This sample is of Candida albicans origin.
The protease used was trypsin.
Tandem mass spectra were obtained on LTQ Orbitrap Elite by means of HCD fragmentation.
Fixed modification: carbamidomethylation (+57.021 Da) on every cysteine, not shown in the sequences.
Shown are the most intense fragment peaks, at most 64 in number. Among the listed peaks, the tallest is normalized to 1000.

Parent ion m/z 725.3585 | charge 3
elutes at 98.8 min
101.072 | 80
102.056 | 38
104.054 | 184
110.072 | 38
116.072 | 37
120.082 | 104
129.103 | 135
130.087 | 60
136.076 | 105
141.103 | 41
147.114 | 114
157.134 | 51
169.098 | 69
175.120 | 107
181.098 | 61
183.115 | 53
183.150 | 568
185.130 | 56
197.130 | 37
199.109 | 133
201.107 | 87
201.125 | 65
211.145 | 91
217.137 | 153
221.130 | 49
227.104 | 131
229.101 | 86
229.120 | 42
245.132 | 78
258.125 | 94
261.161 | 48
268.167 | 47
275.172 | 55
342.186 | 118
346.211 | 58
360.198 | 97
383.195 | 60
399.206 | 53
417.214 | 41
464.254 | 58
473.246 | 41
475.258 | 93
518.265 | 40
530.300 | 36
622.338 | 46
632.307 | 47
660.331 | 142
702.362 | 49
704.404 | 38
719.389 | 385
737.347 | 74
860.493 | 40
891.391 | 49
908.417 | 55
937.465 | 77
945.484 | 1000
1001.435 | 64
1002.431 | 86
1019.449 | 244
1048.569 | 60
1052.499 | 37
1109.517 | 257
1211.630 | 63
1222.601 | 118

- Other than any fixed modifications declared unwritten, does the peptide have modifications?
  Yes, it carries deamidation on N8.

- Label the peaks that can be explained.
  945.48 = y8, 719.39 = y6, 1019.45 = b10, 175.12 = y1, 120.08 = Imm-F, 360.20 = y6++, 1002.43 = b10-NH3, 101.07 = Imm-Q, 169.10 = b2, 1001.44 = b10-H2O, 399.21 = b4-H2O, 702.36 = y6-NH3, 891.39 = b9, 632.31 = b6, 622.34 = y5, 473.25 = y8++, 417.21 = b4, 141.10 = a2, 518.27 = b5, 102.06 = Imm-E

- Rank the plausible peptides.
  * APTFTNSN(+0.98)GQPIPEPFATQR (0.95)

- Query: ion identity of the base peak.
  The ion y8 accounts for m/z 945.484: the last 8 residues (PEPFATQR), charge 1+.

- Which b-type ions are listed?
  b2, b4, b5, b6, b9 and b10.